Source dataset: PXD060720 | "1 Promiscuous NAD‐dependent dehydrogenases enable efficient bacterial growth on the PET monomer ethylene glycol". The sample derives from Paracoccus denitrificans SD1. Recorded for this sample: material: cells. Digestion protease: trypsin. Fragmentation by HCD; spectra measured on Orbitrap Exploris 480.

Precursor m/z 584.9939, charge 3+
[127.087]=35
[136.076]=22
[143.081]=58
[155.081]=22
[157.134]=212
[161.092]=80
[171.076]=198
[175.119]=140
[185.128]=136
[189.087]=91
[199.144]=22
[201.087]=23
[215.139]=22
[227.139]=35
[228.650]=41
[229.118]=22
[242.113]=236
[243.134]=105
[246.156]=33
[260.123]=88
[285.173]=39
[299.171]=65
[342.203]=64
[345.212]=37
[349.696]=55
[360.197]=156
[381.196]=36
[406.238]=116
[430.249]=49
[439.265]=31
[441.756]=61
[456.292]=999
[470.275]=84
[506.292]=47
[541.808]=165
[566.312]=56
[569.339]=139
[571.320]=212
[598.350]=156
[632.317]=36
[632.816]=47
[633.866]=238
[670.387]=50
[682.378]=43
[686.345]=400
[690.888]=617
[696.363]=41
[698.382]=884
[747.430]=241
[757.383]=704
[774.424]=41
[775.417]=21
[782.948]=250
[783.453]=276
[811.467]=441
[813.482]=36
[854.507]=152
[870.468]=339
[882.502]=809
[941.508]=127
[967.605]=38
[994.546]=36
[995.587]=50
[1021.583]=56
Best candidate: STAINAIAGLLRPDQGR
Match probability: 99%
Mods: none | Theoretical neutral mass: 1751.9642 Da | Intensity explained: 31% | Cleavages seen: 9 of 16 | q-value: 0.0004 | Protein: Molybdate ABC transporter, ATPase subunit (Pden_2667, A1B5G0) | Organism: Paracoccus denitrificans | Precursor neutral mass: 1751.960 Da
Peaks accounted for:
161.092 → a2
171.076 → b2-18
175.119 → y1
189.087 → b2
242.113 → b3-18
260.123 → b3
299.171 → int. AIN
360.197 → y3
506.292 → y9^2
541.808 → y10^2
598.350 → y11^2
633.866 → y12^2
682.378 → y13-17^2
690.888 → y13^2
747.430 → y14^2
782.948 → y15^2
783.453 → y15^2+i
994.546 → y9-17
Another precursor seems to contribute: RLEAVELAIADDPLAR/3 at m/z 584.66, with y2 246.156, y4 456.292, b4 470.275, b5 569.339, y5 571.320, y6 686.345, b6 698.382, y7 757.383, b7 811.467, y8 870.468, b8 882.502, y9 941.508, b9 995.587